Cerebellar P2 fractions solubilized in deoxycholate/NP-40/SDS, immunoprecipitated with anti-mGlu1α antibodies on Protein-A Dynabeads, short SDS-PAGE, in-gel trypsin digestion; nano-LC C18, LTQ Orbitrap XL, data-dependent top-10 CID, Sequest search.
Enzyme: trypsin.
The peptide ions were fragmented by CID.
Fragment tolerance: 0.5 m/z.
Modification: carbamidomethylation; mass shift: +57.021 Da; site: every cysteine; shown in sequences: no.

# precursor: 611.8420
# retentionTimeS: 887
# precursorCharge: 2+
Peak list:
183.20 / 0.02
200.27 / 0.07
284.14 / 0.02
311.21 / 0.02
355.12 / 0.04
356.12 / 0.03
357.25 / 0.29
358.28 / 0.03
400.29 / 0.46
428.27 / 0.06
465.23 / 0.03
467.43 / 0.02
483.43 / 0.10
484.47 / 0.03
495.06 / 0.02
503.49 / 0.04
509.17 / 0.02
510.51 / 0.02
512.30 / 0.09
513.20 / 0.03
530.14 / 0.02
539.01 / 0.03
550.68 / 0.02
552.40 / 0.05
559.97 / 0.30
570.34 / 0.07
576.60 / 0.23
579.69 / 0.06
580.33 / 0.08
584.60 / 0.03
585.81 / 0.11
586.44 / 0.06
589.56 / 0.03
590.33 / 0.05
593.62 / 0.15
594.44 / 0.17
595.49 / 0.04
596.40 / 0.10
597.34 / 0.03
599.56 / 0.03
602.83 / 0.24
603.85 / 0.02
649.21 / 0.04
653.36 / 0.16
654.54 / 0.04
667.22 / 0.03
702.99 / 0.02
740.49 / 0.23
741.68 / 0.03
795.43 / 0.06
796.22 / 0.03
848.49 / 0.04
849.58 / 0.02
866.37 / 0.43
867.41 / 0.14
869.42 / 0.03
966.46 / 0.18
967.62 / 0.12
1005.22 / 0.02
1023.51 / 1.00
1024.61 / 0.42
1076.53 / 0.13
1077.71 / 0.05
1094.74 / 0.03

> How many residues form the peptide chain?
13 amino acid residues.

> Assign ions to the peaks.
| m/z | ion |
|---|---|
| 357.25 | y(3) |
| 428.27 | y(4) |
| 596.40 | y(6) |
| 653.36 | y(7) |
| 740.49 | y(8) |
| 869.42 | y(9) |
| 966.46 | y(10) |
| 1023.51 | y(11) |
| 512.30 | y(11) 2+ |
| 576.60 | y(12) 2+ |
| 200.27 | b(2) |
| 483.43 | b(5) |
| 570.34 | b(6) |
| 795.43 | b(9) |
| 866.37 | b(10) |
| 1076.53 | b(12) |
| 183.20 | b(2)-NH3 |
| 465.23 | b(5)-H2O |
| 552.40 | b(6)-H2O |
| 848.49 | b(10)-H2O |
| 602.83 | precursor-H2O 2+ |
| 358.28 | y(3) isotope |
| 484.47 | b(5) isotope |
| 597.34 | y(6) isotope |
| 654.54 | y(7) isotope |
| 741.68 | y(8) isotope |
| 849.58 | b(10)-H2O isotope |
| 867.41 | b(10) isotope |
| 967.62 | y(10) isotope |
| 1024.61 | y(11) isotope |
| 1077.71 | b(12) isotope |

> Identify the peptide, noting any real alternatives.
AKGPESGPAAPLK
Match probability: 0.99

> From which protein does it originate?
SH3 and multiple ankyrin repeat domains protein 2 (Shank2, Q80Z38), residues 804 to 816.